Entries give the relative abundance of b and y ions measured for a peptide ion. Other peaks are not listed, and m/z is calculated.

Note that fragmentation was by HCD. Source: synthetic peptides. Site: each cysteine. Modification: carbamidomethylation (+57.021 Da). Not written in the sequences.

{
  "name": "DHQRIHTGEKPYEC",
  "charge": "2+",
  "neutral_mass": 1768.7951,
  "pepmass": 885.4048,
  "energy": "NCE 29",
  "peak_list": [[179.048, 7, "y(1)+"], [253.093, 11, "b(2)+"], [308.091, 17, "y(2)+"], [381.152, 5, "b(3)+"], [471.154, 7, "y(3)+"], [473.236, 2, "b(8)++"], [537.253, 9, "b(4)+"], [537.757, 6, "b(9)++"], [568.207, 100, "y(4)+"], [601.805, 20, "b(10)++"], [650.337, 23, "b(5)+"], [696.302, 19, "y(5)+"], [731.863, 26, "b(12)++"], [759.362, 8, "y(12)++"], [787.396, 29, "b(6)+"], [796.384, 66, "b(13)++"], [825.345, 2, "y(6)+"], [827.891, 92, "y(13)++"], [882.366, 8, "y(7)+"], [888.443, 6, "b(7)+"], [945.465, 4, "b(8)+"], [983.414, 10, "y(8)+"], [1074.508, 17, "b(9)+"], [1120.473, 5, "y(9)+"], [1202.603, 60, "b(10)+"], [1233.557, 2, "y(10)+"], [1389.658, 2, "y(11)+"], [1517.717, 2, "y(12)+"]]
}

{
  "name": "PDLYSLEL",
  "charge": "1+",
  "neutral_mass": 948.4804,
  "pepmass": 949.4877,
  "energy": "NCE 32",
  "peak_list": [[213.087, 72, "b(2)+"], [261.145, 3, "y(2)+"], [326.171, 100, "b(3)+"], [374.229, 2, "y(3)+"], [489.234, 21, "b(4)+"], [576.266, 19, "b(5)+"], [689.350, 7, "b(6)+"], [818.393, 8, "b(7)+"]]
}

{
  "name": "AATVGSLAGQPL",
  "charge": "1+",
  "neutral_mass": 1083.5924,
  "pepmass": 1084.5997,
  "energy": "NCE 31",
  "peak_list": [[132.102, 14, "y(1)+"], [229.155, 100, "y(2)+"], [244.129, 43, "b(3)+"], [343.198, 29, "b(4)+"], [357.213, 24, "y(3)+"], [400.219, 49, "b(5)+"], [487.251, 39, "b(6)+"], [600.335, 65, "b(7)+"], [671.372, 61, "b(8)+"], [728.394, 20, "b(9)+"], [856.452, 35, "b(10)+"]]
}

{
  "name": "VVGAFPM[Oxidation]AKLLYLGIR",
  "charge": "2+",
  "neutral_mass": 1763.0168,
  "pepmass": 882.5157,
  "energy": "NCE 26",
  "peak_list": [[175.119, 5, "y(1)+"], [199.144, 7, "b(2)+"], [256.166, 12, "b(3)+"], [327.203, 26, "b(4)+"], [345.224, 8, "y(3)+"], [458.309, 4, "y(4)+"], [474.271, 24, "b(5)+"], [621.372, 6, "y(5)+"], [645.884, 100, "y(11)++"], [719.418, 42, "y(12)++"], [734.456, 12, "y(6)+"], [754.937, 6, "y(13)++"], [783.447, 43, "y(14)++"], [832.981, 15, "y(15)++"], [847.540, 13, "y(7)+"], [975.635, 9, "y(8)+"], [1046.672, 12, "y(9)+"], [1143.659, 5, "b(11)+"], [1193.708, 4, "y(10)+"], [1290.760, 90, "y(11)+"], [1437.829, 9, "y(12)+"], [1565.887, 7, "y(14)+"]]
}

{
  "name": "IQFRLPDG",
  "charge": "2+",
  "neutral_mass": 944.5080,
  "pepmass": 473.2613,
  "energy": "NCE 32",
  "peak_list": [[242.150, 14, "b(2)+"], [288.119, 15, "y(3)+"], [401.203, 3, "y(4)+"], [545.319, 8, "b(4)+"], [557.304, 7, "y(5)+"], [658.404, 3, "b(5)+"], [704.373, 100, "y(6)+"], [832.431, 73, "y(7)+"]]
}

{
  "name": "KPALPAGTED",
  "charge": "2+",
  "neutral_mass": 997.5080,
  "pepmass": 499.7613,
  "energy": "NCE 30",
  "peak_list": [[134.045, 75, "y(1)+"], [226.155, 12, "b(2)+"], [263.087, 32, "y(2)+"], [297.192, 21, "b(3)+"], [364.135, 13, "y(3)+"], [368.721, 24, "b(8)++"], [410.276, 85, "b(4)+"], [433.243, 19, "b(9)++"], [578.366, 29, "b(6)+"], [589.246, 64, "y(6)+"], [635.388, 49, "b(7)+"], [736.435, 100, "b(8)+"], [865.478, 39, "b(9)+"]]
}

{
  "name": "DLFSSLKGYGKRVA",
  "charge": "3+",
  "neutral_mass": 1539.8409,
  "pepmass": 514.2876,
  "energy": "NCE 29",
  "peak_list": [[229.118, 15, "b(2)+"], [376.187, 2, "b(3)+"], [439.764, 4, "y(8)++"], [496.306, 3, "y(9)++"], [530.341, 3, "y(5)+"], [539.822, 11, "y(10)++"], [583.338, 49, "y(11)++"], [656.872, 100, "y(12)++"], [693.404, 1, "y(6)+"], [750.426, 8, "y(7)+"], [878.521, 2, "y(8)+"]]
}

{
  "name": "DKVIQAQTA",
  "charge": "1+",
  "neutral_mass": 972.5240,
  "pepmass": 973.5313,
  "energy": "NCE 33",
  "peak_list": [[191.103, 14, "y(2)+"], [244.129, 61, "b(2)+"], [319.161, 23, "y(3)+"], [343.198, 100, "b(3)+"], [390.198, 8, "y(4)+"], [456.282, 78, "b(4)+"], [518.257, 37, "y(5)+"], [584.340, 59, "b(5)+"], [631.341, 21, "y(6)+"], [655.377, 85, "b(6)+"], [783.436, 62, "b(7)+"], [858.504, 6, "y(8)+"], [884.484, 31, "b(8)+"]]
}

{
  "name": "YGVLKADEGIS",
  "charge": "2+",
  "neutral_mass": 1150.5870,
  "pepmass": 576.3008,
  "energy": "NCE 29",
  "peak_list": [[106.050, 21, "y(1)+"], [219.134, 6, "y(2)+"], [221.092, 19, "b(2)+"], [320.160, 18, "b(3)+"], [433.245, 5, "b(4)+"], [467.237, 11, "b(9)++"], [561.340, 2, "b(5)+"], [632.377, 3, "b(6)+"], [719.357, 7, "y(7)+"], [747.404, 6, "b(7)+"], [832.441, 10, "y(8)+"], [876.446, 6, "b(8)+"], [931.509, 3, "y(9)+"], [933.468, 100, "b(9)+"], [988.531, 5, "y(10)+"], [1046.552, 10, "b(10)+"]]
}

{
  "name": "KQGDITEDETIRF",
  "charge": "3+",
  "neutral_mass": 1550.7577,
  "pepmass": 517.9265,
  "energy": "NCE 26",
  "peak_list": [[166.086, 100, "y(1)+"], [257.161, 3, "b(2)+"], [268.663, 11, "y(4)++"], [322.187, 35, "y(2)+"], [333.184, 2, "y(5)++"], [386.695, 5, "b(7)++"], [390.698, 6, "y(6)++"], [429.209, 14, "b(4)+"], [435.271, 40, "y(3)+"], [444.209, 15, "b(8)++"], [455.219, 4, "y(7)++"], [505.743, 6, "y(8)++"], [508.730, 9, "b(9)++"], [536.319, 81, "y(4)+"], [542.293, 71, "b(5)+"], [559.254, 8, "b(10)++"], [643.341, 49, "b(6)+"], [665.362, 39, "y(5)+"], [772.384, 27, "b(7)+"], [780.389, 72, "y(6)+"], [887.411, 20, "b(8)+"], [909.431, 25, "y(7)+"], [1016.453, 6, "b(9)+"]]
}